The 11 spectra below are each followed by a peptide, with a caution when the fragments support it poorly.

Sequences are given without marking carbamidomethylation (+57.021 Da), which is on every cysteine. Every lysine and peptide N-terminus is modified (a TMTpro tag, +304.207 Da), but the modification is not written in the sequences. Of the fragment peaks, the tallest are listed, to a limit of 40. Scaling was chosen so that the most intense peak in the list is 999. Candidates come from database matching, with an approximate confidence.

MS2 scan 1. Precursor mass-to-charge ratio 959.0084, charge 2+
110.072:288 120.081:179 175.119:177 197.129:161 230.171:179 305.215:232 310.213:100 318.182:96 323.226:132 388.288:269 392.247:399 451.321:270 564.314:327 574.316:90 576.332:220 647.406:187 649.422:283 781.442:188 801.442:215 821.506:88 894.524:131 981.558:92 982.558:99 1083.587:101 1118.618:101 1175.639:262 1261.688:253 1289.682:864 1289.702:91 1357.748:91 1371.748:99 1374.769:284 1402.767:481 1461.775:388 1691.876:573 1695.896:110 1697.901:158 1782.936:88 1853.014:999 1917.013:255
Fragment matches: {"y1": 175.119, "y4": 564.314, "b1": 392.247, "y13-CH4SO": 1461.775, "b10-CH4SO": 1289.702, "p": 1917.013, "imm. F": 120.081, "tag ion": 305.215}
Proposed sequence: SPLTGAM[Oxidation]FLDLFER (confidence 60%) or none of these (confidence 40%)

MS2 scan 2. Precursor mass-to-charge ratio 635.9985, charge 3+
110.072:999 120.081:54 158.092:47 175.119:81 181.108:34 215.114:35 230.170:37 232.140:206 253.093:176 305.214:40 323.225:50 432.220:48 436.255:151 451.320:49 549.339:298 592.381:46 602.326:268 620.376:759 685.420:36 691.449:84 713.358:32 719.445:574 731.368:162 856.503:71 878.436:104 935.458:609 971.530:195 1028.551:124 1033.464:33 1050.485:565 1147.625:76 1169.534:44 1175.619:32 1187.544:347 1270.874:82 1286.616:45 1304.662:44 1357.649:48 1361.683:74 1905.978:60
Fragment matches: {"y1": 175.119, "y2": 232.140, "y4": 432.220, "y6": 602.326, "y7": 731.368, "y8": 878.436, "y9": 935.458, "y10": 1050.485, "y11": 1187.544, "y12": 1286.616, "y13": 1357.649, "b1": 436.255, "b2": 549.339, "b3": 620.376, "b4": 719.445, "b5": 856.503, "b6": 971.530, "b7": 1028.551, "b8": 1175.619, "b9": 1304.662, "b10": 1361.683, "y1-NH3": 158.092, "y2-NH3": 215.114, "y7-H2O": 713.358, "y10-NH3": 1033.464, "y11-H2O": 1169.534, "a3": 592.381, "a4": 691.449, "a8": 1147.625, "p": 1905.978, "internal HD": 253.093, "imm. H": 110.072, "imm. F": 120.081, "tag ion": 305.214}
Proposed sequence: MLAVHDGFEGLAEGR (confidence 99%)
Chemical formula: C77[13C]7H133N21[15N]2O25S; Stretches of unproven order: A12-E13

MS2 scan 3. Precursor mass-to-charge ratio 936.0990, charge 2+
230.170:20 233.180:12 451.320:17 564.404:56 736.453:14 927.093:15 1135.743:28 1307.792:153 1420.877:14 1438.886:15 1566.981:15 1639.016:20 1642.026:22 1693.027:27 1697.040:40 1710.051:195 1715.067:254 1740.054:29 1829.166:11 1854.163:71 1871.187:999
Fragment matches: {"y1": 451.320, "y2": 564.404, "y4": 736.453, "b4": 1135.743, "b6": 1307.792, "b7": 1420.877, "p-H2O^2": 927.093, "p": 1871.187}
Proposed sequence: RKLEGDLK (confidence 45%) or RKIEGDLK (confidence 45%)
I/L variants: identical fragment masses.

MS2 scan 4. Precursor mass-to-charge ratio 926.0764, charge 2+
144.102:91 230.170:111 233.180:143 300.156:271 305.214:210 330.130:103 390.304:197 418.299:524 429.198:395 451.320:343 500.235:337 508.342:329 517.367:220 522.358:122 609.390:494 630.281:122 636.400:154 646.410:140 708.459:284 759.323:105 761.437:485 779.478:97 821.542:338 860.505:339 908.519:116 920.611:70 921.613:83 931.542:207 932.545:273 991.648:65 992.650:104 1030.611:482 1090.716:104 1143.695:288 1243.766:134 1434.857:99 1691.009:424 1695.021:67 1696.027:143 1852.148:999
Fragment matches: {"y1": 451.320, "y2": 508.342, "y3": 609.390, "y4": 708.459, "y5": 821.542, "y6": 920.611, "y7": 991.648, "y8": 1090.716, "b1": 418.299, "b2": 517.367, "b3": 646.410, "b4": 761.437, "b5": 860.505, "b6": 931.542, "b7": 1030.611, "b8": 1143.695, "a1": 390.304, "tag ion": 305.214}
Proposed sequence: IVEDVAVLVTGK (confidence 99%)
Chemical formula: C72[13C]14H149N15[15N]4O24; Stretches of unproven order: none

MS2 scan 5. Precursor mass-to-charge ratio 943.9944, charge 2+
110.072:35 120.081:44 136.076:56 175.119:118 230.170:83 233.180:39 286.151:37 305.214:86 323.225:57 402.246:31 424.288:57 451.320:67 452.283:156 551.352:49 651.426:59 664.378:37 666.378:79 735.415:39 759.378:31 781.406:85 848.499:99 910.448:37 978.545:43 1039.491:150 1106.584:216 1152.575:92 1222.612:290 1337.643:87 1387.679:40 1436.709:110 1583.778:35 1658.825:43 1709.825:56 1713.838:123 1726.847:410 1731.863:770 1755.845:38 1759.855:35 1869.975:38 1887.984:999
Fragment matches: {"y1": 175.119, "y3": 402.246, "y5": 664.378, "y6": 735.415, "y7": 848.499, "y9": 1106.584, "b1": 452.283, "b2": 551.352, "b3": 666.378, "b4": 781.406, "b5": 910.448, "b6": 1039.491, "b7": 1152.575, "y2-NH3": 286.151, "a1": 424.288, "imm. F": 120.081, "imm. Y": 136.076, "tag ion": 305.214}
Proposed sequence: FVDDEELAYVVQR (confidence 99%)
Chemical formula: C79[13C]7H132N18[15N]2O27; Stretches of unproven order: Y9-V10, V11-Q12

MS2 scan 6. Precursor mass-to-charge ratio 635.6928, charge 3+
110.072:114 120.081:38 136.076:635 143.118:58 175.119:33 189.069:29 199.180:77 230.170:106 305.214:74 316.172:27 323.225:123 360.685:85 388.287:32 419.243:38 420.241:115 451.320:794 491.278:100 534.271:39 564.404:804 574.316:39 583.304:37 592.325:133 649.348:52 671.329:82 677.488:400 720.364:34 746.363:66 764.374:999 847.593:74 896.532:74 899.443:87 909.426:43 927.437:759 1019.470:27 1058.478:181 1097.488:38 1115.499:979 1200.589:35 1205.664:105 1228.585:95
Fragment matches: {"y1": 451.320, "y2": 564.404, "y3": 677.488, "y5": 847.593, "b1": 420.241, "b2": 491.278, "b3": 592.325, "b4": 649.348, "b5": 764.374, "b6": 927.437, "b7": 1058.478, "b8": 1115.499, "b9": 1228.585, "b3-H2O": 574.316, "b5-H2O": 746.363, "b6-H2O": 909.426, "b8-H2O": 1097.488, "a6": 899.443, "a9": 1200.589, "internal MG": 189.069, "imm. Y": 136.076, "tag ion": 305.214}
Proposed sequence: DATGDYMGIILK (confidence 99%)
Chemical formula: C73[13C]14H143N15[15N]4O25S; Stretches of unproven order: none

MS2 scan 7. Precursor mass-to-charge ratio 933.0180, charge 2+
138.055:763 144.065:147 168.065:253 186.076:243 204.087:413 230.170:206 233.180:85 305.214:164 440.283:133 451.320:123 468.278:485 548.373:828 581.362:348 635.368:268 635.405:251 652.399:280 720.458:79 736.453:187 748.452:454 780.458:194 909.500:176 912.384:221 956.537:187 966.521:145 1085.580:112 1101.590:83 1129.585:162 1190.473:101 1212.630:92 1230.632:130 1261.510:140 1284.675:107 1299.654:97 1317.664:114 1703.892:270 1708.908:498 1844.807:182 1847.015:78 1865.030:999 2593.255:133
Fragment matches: {"y1": 451.320, "y2": 548.373, "y3": 635.405, "y4": 736.453, "y6": 956.537, "y7": 1085.580, "y9": 1284.675, "b1": 468.278, "b2": 581.362, "b3": 652.399, "b4": 780.458, "b5": 909.500, "b6": 966.521, "b7": 1129.585, "b8": 1230.632, "b9": 1317.664, "b8-H2O": 1212.630, "b9-H2O": 1299.654, "a1": 440.283, "a7": 1101.590, "p": 1865.030, "tag ion": 305.214}
Proposed sequence: YLAQEGYTSPK (confidence 99%)
Chemical formula: C73[13C]14H135N15[15N]4O25; Stretches of unproven order: none

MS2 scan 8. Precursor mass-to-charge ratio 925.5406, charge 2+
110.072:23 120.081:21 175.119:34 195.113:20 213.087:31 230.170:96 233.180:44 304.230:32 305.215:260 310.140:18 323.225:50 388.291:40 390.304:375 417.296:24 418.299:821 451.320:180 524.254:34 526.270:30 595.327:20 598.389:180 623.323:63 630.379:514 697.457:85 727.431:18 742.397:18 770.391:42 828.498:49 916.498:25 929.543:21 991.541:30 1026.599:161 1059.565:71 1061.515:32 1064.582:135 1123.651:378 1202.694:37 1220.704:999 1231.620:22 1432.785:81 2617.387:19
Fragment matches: {"y1": 451.320, "y2": 598.389, "y3": 697.457, "y4": 828.498, "y5": 929.543, "y6": 1026.599, "y7": 1123.651, "y8": 1220.704, "y10": 1432.785, "b1": 418.299, "b3": 630.379, "b4": 727.431, "y8-H2O": 1202.694, "a1": 390.304, "internal PP": 195.113, "internal PD": 213.087, "internal PDP": 310.140, "internal PPPTM": 524.254, "internal PPTMV": 526.270, "internal PPPTMV": 623.323, "imm. F": 120.081, "tag ion": 305.215}
Proposed sequence: IPDPPPTMVFK (confidence 99%)
Chemical formula: C75[13C]14H142N14[15N]4O21S; Stretches of unproven order: P2-D3

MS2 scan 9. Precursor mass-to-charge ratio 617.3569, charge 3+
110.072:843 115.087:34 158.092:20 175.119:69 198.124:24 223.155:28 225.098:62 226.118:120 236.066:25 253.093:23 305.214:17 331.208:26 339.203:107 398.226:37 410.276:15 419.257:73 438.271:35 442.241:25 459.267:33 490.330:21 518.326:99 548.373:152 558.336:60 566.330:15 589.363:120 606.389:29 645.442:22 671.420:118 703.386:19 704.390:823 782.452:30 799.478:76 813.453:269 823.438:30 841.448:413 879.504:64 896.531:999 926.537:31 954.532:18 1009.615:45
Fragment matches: {"y1": 175.119, "y3": 331.208, "y4": 459.267, "y5": 558.336, "y6": 671.420, "y7": 799.478, "y8": 896.531, "y9": 1009.615, "b1": 419.257, "b2": 518.326, "b3": 589.363, "b4": 704.390, "b5": 841.448, "b6": 954.532, "y1-NH3": 158.092, "y4-NH3": 442.241, "y7-NH3": 782.452, "y8-NH3": 879.504, "b5-H2O": 823.438, "a2": 490.330, "a5": 813.453, "a6": 926.537, "internal PQ-CO": 198.124, "internal DH-CO": 225.098, "internal PQ": 226.118, "internal DH": 253.093, "internal IPQ": 339.203, "internal PQLV": 438.271, "internal PQLVQ": 566.330, "imm. H": 110.072, "tag ion": 305.214}
Proposed sequence: NVADHIPQLVQGVR (confidence 99%)
Chemical formula: C75[13C]7H137N23[15N]2O23; Stretches of unproven order: G12-V13

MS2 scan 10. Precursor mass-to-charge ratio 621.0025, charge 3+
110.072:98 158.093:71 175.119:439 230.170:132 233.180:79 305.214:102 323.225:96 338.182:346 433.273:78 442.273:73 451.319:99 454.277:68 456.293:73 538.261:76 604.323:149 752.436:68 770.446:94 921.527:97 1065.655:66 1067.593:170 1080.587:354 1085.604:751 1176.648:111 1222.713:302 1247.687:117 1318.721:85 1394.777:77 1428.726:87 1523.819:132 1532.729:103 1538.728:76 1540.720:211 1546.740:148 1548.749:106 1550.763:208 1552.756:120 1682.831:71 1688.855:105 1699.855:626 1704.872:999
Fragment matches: {"y1": 175.119, "y2": 338.182, "y4": 538.261, "y9": 1428.726, "b1": 433.273, "b4": 1065.655, "b7": 1394.777, "b8": 1523.819, "y1-NH3": 158.093, "tag ion": 305.214}
Proposed sequence: QAEKEEAEYR (confidence 99%)
Chemical formula: C68[13C]14H131N17[15N]4O27; Stretches of unproven order: A2-K4

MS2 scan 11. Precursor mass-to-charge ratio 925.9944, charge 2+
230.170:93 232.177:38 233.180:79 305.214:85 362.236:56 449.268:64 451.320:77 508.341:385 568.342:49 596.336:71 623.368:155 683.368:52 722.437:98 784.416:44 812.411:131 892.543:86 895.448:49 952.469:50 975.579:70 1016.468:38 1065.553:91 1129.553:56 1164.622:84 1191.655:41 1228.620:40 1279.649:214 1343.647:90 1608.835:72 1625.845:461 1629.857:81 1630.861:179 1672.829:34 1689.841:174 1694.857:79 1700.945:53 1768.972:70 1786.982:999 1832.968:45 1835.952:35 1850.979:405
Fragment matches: {"y1": 451.320, "y2": 508.341, "y3": 623.368, "y4": 722.437, "y6": 892.543, "b1": 362.236, "b2": 449.268, "b3": 596.336, "b4": 683.368, "b5": 812.411, "b7": 1016.468, "b8": 1129.553, "b9": 1228.620, "b10": 1343.647, "y7-CH4SO": 975.579, "y9-CH4SO": 1191.655, "b6-CH4SO": 895.448, "b7-CH4SO": 952.469, "b8-CH4SO": 1065.553, "b9-CH4SO": 1164.622, "b10-CH4SO": 1279.649, "a3": 568.342, "a5": 784.416, "p": 1850.979, "tag ion": 305.214}
Proposed sequence: GSFSEM[Oxidation]GLVDGK (confidence 99%)
Chemical formula: C68[13C]14H133N15[15N]4O26S; Stretches of unproven order: none

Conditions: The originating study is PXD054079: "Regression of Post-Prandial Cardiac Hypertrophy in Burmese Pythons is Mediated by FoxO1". Source species: Python bivittatus. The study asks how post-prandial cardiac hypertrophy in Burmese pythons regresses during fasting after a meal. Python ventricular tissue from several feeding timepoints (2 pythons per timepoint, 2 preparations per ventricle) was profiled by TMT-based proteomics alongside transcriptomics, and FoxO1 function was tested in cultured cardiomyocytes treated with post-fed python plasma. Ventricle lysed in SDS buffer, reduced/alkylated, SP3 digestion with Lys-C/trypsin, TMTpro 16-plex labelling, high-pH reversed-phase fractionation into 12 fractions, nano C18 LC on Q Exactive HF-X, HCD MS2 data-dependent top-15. Digestion protease: trypsin. Note that the instrument was Q Exactive HF-X. Fragment m/z values are singly charged equivalents where a charge could be assigned, and as recorded otherwise.